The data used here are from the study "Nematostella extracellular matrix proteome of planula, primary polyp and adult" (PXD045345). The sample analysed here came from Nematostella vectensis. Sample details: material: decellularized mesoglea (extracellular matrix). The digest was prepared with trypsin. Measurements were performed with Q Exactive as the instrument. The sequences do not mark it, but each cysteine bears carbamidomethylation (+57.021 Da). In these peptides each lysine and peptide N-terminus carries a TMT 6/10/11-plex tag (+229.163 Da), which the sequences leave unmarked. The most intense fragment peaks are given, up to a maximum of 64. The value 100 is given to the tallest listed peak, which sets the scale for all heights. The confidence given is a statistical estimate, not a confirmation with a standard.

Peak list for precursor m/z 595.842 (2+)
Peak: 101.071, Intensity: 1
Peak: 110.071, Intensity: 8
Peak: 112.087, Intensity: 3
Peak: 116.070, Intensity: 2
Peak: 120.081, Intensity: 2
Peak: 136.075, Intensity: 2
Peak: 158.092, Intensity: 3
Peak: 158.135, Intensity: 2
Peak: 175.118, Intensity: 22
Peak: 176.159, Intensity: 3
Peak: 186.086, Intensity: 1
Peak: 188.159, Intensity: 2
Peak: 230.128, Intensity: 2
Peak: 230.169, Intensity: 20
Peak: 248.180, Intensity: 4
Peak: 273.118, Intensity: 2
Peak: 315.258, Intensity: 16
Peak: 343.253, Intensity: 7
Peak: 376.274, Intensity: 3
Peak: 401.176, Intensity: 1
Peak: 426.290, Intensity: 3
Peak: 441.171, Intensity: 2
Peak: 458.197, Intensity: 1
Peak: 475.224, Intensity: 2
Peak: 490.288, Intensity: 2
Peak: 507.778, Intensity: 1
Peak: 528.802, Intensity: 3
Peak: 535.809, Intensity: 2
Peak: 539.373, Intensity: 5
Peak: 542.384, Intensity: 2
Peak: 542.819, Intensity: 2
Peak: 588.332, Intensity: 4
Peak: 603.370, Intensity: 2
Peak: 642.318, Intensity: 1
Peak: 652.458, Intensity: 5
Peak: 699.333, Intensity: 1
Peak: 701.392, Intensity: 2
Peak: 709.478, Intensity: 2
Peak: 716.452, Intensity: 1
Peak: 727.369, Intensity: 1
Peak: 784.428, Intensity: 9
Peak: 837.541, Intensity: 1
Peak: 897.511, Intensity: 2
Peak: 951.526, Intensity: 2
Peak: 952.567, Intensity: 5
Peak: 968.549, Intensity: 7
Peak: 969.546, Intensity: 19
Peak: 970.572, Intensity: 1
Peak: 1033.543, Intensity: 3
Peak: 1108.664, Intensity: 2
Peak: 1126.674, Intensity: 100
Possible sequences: {"IM(+15.99)LIGQDR": "99%"}
Modified residues: oxidation on M2
Share of listed intensity explained: 38%
Backbone bonds with an ion: 5 of 7
Residues whose order the peaks leave open: G5-D7
Fragment ions:
Peak: 101.071, Intensity: 1 imm Q
Peak: 110.071, Intensity: 8 ?
Peak: 112.087, Intensity: 3 imm R-NH3
Peak: 116.070, Intensity: 2 ?
Peak: 120.081, Intensity: 2 ?
Peak: 136.075, Intensity: 2 ?
Peak: 158.092, Intensity: 3 y1-NH3
Peak: 158.135, Intensity: 2 ?
Peak: 175.118, Intensity: 22 y1
Peak: 176.159, Intensity: 3 ?
Peak: 186.086, Intensity: 1 ?
Peak: 188.159, Intensity: 2 ?
Peak: 230.128, Intensity: 2 ?
Peak: 230.169, Intensity: 20 tag ion
Peak: 248.180, Intensity: 4 ?
Peak: 273.118, Intensity: 2 y2-NH3
Peak: 315.258, Intensity: 16 a1
Peak: 343.253, Intensity: 7 b1
Peak: 376.274, Intensity: 3 ?
Peak: 401.176, Intensity: 1 y3-NH3
Peak: 426.290, Intensity: 3 b2-CH4SO
Peak: 441.171, Intensity: 2 ?
Peak: 458.197, Intensity: 1 y4-NH3
Peak: 475.224, Intensity: 2 y4
Peak: 490.288, Intensity: 2 b2
Peak: 507.778, Intensity: 1 ?
Peak: 528.802, Intensity: 3 ?
Peak: 535.809, Intensity: 2 ?
Peak: 539.373, Intensity: 5 b3-CH4SO
Peak: 542.384, Intensity: 2 ?
Peak: 542.819, Intensity: 2 ?
Peak: 588.332, Intensity: 4 ?
Peak: 603.370, Intensity: 2 b3
Peak: 642.318, Intensity: 1 ?
Peak: 652.458, Intensity: 5 b4-CH4SO
Peak: 699.333, Intensity: 1 ?
Peak: 701.392, Intensity: 2 y6
Peak: 709.478, Intensity: 2 b5-CH4SO
Peak: 716.452, Intensity: 1 b4
Peak: 727.369, Intensity: 1 ?
Peak: 784.428, Intensity: 9 y7-CH4SO
Peak: 837.541, Intensity: 1 b6-CH4SO
Peak: 897.511, Intensity: 2 ?
Peak: 951.526, Intensity: 2 ?
Peak: 952.567, Intensity: 5 b7-CH4SO
Peak: 968.549, Intensity: 7 ?
Peak: 969.546, Intensity: 19 ?
Peak: 970.572, Intensity: 1 ?
Peak: 1033.543, Intensity: 3 ?
Peak: 1108.664, Intensity: 2 ?
Peak: 1126.674, Intensity: 100 ?